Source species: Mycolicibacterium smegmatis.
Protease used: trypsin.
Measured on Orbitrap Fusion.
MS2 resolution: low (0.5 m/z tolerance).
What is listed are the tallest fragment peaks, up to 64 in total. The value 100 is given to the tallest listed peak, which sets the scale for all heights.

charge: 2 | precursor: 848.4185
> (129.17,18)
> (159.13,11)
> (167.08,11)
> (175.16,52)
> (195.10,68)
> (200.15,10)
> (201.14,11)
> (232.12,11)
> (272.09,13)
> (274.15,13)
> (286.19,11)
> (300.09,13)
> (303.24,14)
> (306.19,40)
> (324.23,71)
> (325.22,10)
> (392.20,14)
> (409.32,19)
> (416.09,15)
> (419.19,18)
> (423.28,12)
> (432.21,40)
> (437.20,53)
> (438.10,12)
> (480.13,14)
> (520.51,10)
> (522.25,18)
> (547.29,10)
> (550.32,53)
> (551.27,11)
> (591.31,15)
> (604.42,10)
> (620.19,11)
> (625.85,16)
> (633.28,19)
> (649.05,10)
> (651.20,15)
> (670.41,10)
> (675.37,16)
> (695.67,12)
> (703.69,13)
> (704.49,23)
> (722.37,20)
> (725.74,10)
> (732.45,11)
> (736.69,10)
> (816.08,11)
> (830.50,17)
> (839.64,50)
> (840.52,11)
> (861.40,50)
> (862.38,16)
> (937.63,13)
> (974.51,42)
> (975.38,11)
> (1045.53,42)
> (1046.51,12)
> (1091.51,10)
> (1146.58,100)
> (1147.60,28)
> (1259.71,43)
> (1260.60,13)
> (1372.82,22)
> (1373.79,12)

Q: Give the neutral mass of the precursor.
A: 1694.822 Da, from (m/z − 1.00728) × 2.

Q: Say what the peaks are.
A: 1146.58 y10; 324.23 b3; 195.10 b2; 437.20 b4; 550.32 b5; 175.16 y1; 861.40 y7; 839.64 prec-H2O++; 1259.71 y11; 1045.53 y9; 974.51 y8; 306.19 b3-H2O; 432.21 y3; 1147.60 y10 M+1; 704.49 b7-H2O; 1372.82 y12; 722.37 b7; 409.32 a4 or b8-H2O++; 633.28 b6-H2O; 419.19 b4-H2O; 522.25 a5; 675.37 y5; 862.38 y7 M+1; 1260.60 y11 M+1; 1046.51 y9 M+1; 438.10 b4 M+1; 1373.79 y12 M+1; 551.27 b5 M+1; 167.08 a2; 975.38 y8 M+1; 286.19 y2-H2O; 547.29 y4

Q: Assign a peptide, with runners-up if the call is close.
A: {"HGELLTAIGEQDQER": "firm, 99%"}

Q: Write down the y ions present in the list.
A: y1, y3, y4, y5, y7, y8, y9, y10, y11 and y12.

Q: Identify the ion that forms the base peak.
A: The peak at m/z 1146.58 is y10: the last 10 residues (TAIGEQDQER), charge 1+.